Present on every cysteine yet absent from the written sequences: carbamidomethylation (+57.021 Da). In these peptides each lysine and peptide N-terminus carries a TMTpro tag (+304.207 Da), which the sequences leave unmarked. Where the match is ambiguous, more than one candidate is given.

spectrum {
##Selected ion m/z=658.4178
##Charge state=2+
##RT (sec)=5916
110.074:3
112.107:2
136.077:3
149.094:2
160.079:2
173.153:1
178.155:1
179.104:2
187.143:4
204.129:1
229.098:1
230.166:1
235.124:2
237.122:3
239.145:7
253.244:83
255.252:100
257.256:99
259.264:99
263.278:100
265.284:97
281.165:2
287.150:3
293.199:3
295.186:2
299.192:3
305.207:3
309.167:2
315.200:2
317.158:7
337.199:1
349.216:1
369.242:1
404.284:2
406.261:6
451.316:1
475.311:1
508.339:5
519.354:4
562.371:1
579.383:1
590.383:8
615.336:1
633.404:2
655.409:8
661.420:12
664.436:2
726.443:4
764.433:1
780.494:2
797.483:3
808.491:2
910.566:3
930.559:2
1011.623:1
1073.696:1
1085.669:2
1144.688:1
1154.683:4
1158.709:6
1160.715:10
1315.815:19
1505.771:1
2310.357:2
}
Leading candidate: TLAAFGK
Probability correct: 90%
Modifications: only the fixed ones
Calculated mass: 1314.8157 Da
Precursor mass error: +4.1 ppm
Backbone bonds with an ion: 6 of 6
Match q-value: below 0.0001
Neutral mass: 1314.821 Da
Assigned peaks:
b(1)	406.261
y(1)	451.316
y(2)	508.339
b(3)	590.383
y(3)	655.409
b(4)	661.420
y(4)	726.443
a(5)	780.494
y(5)	797.483
b(5)	808.491
y(6)	910.566
parent	1315.815

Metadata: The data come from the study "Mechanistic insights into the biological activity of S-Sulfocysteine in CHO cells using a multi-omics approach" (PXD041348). The material is from Cricetulus griseus. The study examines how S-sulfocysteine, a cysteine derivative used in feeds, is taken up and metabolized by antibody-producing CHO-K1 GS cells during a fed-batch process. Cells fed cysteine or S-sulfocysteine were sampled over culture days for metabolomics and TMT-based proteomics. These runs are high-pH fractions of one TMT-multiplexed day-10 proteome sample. Sample conditions: run type: fraction series; strain: CHO-K1 GS; material: cells; extract: tryptic peptides, high pH reversed-phase fraction; fraction: fraction 4. enzyme=trypsin. MS/MS acquired on timsTOF Pro.